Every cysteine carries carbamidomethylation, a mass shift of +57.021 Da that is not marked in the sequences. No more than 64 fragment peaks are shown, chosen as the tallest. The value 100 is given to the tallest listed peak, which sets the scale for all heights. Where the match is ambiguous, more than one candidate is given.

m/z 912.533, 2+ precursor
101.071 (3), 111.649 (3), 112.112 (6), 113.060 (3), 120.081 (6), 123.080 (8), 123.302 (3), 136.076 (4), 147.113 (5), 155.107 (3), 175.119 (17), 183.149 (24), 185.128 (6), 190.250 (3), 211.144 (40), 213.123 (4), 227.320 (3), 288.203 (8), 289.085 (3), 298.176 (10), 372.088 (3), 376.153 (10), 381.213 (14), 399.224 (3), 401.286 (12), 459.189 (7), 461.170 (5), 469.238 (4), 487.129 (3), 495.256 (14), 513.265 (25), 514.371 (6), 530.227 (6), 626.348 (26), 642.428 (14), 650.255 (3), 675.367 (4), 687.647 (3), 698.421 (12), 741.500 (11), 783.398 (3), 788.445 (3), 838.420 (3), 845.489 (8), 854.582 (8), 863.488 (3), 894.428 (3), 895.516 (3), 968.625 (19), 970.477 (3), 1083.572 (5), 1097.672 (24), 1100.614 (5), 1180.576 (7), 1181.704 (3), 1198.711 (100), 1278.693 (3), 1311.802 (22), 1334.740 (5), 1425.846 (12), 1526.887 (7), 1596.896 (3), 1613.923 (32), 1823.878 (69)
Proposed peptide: (+26)-IASTNITENIVQILLR, 85%
Calculated monoisotopic mass: 1823.0516 Da; Backbone bonds with an ion: 14 of 15; From protein: Small ribosomal subunit protein uS8c (rps8, Q3C1M0); Measured neutral mass: 1823.051 Da; Residues the ladder does not order: I1-A2
Marked peaks:
101.071 3 imm(Q)
111.649 3 unknown
112.112 6 a(1)
113.060 3 unknown
120.081 6 unknown
123.080 8 unknown
123.302 3 unknown
136.076 4 unknown
147.113 5 unknown
155.107 3 unknown
175.119 17 y(1)
183.149 24 a(2)
185.128 6 unknown
190.250 3 unknown
211.144 40 b(2)
213.123 4 unknown
227.320 3 unknown
288.203 8 y(2)
289.085 3 unknown
298.176 10 b(3)
372.088 3 unknown
376.153 10 unknown
381.213 14 b(4)-H2O
399.224 3 b(4)
401.286 12 y(3)
459.189 7 unknown
461.170 5 unknown
469.238 4 unknown
487.129 3 unknown
495.256 14 b(5)-H2O
513.265 25 b(5)
514.371 6 y(4)
530.227 6 unknown
626.348 26 b(6)
642.428 14 y(5)
650.255 3 unknown
675.367 4 unknown
687.647 3 unknown
698.421 12 unknown
741.500 11 y(6)
783.398 3 unknown
788.445 3 unknown
838.420 3 unknown
845.489 8 unknown
854.582 8 y(7)
863.488 3 unknown
894.428 3 unknown
895.516 3 unknown
968.625 19 y(8)
970.477 3 b(9)
1083.572 5 b(10)
1097.672 24 y(9)
1100.614 5 unknown
1180.576 7 unknown
1181.704 3 unknown
1198.711 100 y(10)
1278.693 3 unknown
1311.802 22 y(11)
1334.740 5 unknown
1425.846 12 y(12)
1526.887 7 y(13)
1596.896 3 y(14)-NH3
1613.923 32 y(14)
1823.878 69 unknown

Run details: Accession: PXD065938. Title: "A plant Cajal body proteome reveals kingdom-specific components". The biological material was derived from Nicotiana benthamiana. Sample details: material: leaf nuclear fractions and isolated Cajal bodies; extract: fluorescence-activated sorted nuclei and particles, crosslink reversed; method: label-free, Orbitrap Exploris 480, top20 HCD; pooled peak list. The peptides result from digestion with trypsin. Where isotope peaks gave a fragment's charge, it was converted to its singly charged m/z.